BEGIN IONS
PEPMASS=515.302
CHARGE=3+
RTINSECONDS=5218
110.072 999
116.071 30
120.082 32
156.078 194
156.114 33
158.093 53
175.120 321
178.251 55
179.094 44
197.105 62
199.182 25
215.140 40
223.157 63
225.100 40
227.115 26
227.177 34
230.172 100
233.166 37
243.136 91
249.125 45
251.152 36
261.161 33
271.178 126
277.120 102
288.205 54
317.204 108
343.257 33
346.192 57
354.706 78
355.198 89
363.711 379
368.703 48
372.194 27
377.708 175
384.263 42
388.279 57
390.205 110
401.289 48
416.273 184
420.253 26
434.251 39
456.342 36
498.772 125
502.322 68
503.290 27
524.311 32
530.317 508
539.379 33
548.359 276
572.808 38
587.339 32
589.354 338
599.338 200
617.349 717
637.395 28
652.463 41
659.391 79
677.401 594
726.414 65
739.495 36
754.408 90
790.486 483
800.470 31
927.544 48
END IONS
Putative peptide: (tmt)-SVNSHIEFLLR [99%]
PTMs: a TMT 6/10/11-plex tag on the N-terminus; Matched intensity: 83%; Protein: Uncharacterized protein (Dhaf_0785, B8FWW3); Protein positions: 30-40; Taxon: Desulfitobacterium hafniense; Observed mass: 1542.884 Da
Annotated peaks: imm H = 110.072, b4 = 617.349, y5 = 677.401, b3 = 530.317, y6 = 790.486, a4 = 589.354, y1 = 175.120, y4 = 548.359, b4-H2O = 599.338, b2 = 416.273, b5^2+ = 377.708, y2-NH3 = 271.178, b7^2+ = 498.772, internal-IEF = 390.205, b1 = 317.204, internal-EF = 277.120, intact tag = 230.172, internal-IE = 243.136, b5 = 754.408, y5-H2O = 659.391, a3 = 502.322, a5 = 726.414, internal-HI-CO = 223.157, internal-SH-CO = 197.105, a2 = 388.279, y2 = 288.205, y1-NH3 = 158.093, y3 = 401.289, y7 = 927.544, b5-H2O^2+ = 368.703, internal-EF-CO = 249.125, y3-NH3 = 384.263, internal-SH = 225.100, internal-IE-CO = 215.140, b6^2+ = 434.251, internal-FL-CO = 233.166, internal-HI = 251.152, internal-LL = 227.177, internal-FL = 261.161, imm F = 120.082, internal-IEF-H2O = 372.194, internal-IEFL = 503.290, internal-LL-CO = 199.182

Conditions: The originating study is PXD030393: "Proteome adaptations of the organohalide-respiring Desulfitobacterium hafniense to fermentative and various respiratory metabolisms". The sample derives from Desulfitobacterium hafniense DCB-2. The sample: strain: DCB-2; material: cells; extract: OFF-Gel peptide fraction; fraction: 10. The sample was digested using trypsin. The measurements used Orbitrap Fusion Lumos as the mass spectrometer and HCD for fragmentation.